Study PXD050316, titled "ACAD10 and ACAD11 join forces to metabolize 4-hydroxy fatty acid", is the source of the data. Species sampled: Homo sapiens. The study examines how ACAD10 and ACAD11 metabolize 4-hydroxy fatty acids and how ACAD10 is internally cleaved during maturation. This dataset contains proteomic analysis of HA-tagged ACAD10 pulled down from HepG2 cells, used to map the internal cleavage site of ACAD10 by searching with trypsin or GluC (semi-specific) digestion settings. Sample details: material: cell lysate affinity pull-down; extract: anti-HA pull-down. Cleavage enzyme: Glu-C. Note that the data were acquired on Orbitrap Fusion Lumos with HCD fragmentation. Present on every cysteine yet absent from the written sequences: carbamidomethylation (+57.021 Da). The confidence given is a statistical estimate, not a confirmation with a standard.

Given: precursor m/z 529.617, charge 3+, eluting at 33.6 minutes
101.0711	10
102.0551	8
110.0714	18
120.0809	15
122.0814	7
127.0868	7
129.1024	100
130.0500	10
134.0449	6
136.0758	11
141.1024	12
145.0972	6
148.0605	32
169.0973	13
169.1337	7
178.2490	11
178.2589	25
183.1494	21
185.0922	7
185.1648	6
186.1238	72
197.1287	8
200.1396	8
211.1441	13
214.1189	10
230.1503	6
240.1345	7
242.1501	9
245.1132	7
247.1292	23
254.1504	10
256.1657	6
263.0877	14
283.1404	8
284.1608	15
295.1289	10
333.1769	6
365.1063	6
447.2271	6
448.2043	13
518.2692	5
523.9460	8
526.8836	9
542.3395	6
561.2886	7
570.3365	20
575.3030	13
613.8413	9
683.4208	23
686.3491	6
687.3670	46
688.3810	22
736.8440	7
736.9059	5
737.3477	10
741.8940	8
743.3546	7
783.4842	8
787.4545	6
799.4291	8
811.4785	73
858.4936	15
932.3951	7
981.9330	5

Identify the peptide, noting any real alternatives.
NVGNDTKAVIKALDE
Certainty: confident
Other contenders: none found

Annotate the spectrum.
102.0551 [E immonium]; 130.0500 [y1-H2O]; 148.0605 [y1]; 186.1238 [a2]; 214.1189 [b2]; 263.0877 [y2]; 523.9460 [parent-NH3+++]; 575.3030 [y5]; 687.3670 [y13++]; 688.3810 [y6]; 736.9059 [y14++]; 787.4545 [y7]; 858.4936 [y8]

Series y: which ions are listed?
y1, y2, y5, y6, y7, y8, y13 and y14.